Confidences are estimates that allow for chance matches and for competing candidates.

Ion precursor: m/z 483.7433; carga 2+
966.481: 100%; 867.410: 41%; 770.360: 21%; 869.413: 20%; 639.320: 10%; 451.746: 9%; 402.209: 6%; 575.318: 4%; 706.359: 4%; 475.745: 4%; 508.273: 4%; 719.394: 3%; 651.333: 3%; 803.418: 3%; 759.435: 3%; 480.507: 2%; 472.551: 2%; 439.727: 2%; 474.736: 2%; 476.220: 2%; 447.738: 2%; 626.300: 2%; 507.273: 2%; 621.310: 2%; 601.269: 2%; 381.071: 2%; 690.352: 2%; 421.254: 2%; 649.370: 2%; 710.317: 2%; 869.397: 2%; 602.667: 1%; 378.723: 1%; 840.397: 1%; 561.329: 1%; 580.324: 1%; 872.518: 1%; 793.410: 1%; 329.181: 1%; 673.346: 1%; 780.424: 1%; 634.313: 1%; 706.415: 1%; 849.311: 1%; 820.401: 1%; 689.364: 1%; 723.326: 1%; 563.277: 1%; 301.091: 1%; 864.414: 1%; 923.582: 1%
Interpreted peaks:
966.481 → parent
867.410 → y6
770.360 → y5
639.320 → y4
451.746 → parent-CH4SO++
575.318 → y4-CH4SO
706.359 → y5-CH4SO
508.273 → y3
803.418 → y6-CH4SO
474.736 → parent-H2O++
621.310 → y4-H2O
673.346 → b5
Peptide call: VPMMK[hydroxyisobutyryl]M[Oxidation]K - fair; alternatively VPMMKM[Oxidation]K[hydroxyisobutyryl] - speculative
Neutral mass: 965.472 Da

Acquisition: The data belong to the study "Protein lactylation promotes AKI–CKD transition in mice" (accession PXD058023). Biological source: Mus musculus. The sample: material: kidney. The proteins had been digested by trypsin. Instrument used: timsTOF Pro. Note that fragments of known charge are reported as if singly charged.